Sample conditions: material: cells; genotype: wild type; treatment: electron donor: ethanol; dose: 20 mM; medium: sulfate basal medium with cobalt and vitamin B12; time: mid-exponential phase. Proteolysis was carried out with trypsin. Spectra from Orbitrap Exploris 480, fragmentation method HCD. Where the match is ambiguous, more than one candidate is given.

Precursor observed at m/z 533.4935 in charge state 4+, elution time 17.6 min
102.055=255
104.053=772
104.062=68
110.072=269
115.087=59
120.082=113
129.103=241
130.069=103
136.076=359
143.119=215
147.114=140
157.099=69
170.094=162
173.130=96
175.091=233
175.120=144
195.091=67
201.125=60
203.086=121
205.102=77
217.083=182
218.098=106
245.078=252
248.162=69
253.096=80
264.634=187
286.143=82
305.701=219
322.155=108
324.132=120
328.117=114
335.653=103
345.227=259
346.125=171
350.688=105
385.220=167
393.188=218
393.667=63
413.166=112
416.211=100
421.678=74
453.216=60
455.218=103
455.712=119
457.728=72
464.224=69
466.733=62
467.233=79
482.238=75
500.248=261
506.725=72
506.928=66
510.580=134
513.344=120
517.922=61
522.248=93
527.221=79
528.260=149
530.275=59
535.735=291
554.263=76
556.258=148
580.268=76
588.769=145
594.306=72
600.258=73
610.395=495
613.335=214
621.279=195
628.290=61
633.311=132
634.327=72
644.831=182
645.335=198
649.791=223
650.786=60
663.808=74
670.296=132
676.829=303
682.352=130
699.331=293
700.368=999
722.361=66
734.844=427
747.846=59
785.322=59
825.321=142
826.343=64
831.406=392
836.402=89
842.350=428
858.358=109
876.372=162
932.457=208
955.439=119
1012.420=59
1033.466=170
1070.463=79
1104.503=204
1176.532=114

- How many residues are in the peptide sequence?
  Its length is 19 residues.

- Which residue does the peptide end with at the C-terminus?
  K, lysine.

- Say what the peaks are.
  147.114 [y1 +K], 248.162 [y2 +T], 385.220 [y3 +H], 500.248 [y4 +D], 613.335 [y5 +I], 700.368 [y6 +S], 350.688 [y6++], 831.406 [y7 +M], 416.211 [y7++], 932.457 [y8 +T], 466.733 [y8++], 1176.532 [y10 +DE], 588.769 [y10++], 580.268 [y15+++], 322.155 [b3 +PSH], 393.188 [b4 +A], 556.258 [b5 +Y], 670.296 [b6 +N], 335.653 [b6++], 785.322 [b7 +D], 842.350 [b8 +G], 421.678 [b8++], 955.439 [b9 +I], 1070.463 [b10 +D], 535.735 [b10++], 600.258 [b11++ +E], 650.786 [b12++ +T], 129.103 [y1-H2O], 482.238 [y4-H2O], 682.352 [y6-H2O], 457.728 [y8-H2O++], 522.248 [y9-H2O++], 825.321 [b8-NH3], 413.166 [b8-NH3++], 527.221 [b10-NH3++], 157.099 [a2], 528.260 [a5], 173.130 [int SI-CO], 201.125 [int SI], 217.083 [int DE-CO], 245.078 [int DE], 253.096 [int DH], 286.143 [int DGI], 328.117 [int DET-H2O], 346.125 [int DET], 453.216 [int SIDH], 102.055 [imm(E)], 104.053 [imm(M)], 110.072 [imm(H)], 136.076 [imm(Y)]

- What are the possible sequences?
  PSHAYNDGIDETMSIDHTK
Estimated probability: 99%